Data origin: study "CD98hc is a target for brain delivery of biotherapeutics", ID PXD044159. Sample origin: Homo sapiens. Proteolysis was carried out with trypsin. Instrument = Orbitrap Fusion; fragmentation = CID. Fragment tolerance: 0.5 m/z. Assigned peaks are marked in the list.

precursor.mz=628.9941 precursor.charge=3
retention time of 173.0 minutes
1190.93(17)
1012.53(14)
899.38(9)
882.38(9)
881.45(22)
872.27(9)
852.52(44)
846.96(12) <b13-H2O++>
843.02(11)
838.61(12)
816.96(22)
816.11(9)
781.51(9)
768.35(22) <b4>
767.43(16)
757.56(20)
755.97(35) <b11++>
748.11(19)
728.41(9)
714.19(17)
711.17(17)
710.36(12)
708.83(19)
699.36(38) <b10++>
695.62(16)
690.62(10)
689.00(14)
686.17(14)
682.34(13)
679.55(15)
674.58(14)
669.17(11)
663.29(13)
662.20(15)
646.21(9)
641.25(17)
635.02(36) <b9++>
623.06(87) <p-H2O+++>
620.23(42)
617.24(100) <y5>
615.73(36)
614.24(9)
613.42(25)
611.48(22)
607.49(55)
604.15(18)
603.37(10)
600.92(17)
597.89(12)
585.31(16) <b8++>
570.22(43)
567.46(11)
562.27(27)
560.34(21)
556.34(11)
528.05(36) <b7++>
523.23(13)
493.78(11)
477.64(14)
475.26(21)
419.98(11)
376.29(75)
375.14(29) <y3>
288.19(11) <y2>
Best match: (+229.16)-YNFNADTNVELSLR 0.90
Modified residues: a TMT 6/10/11-plex tag on the N-terminus | Molecular formula: C80[13C]4H130N21[15N]O27 | Explained intensity: 30% | Measured neutral mass: 1883.960 Da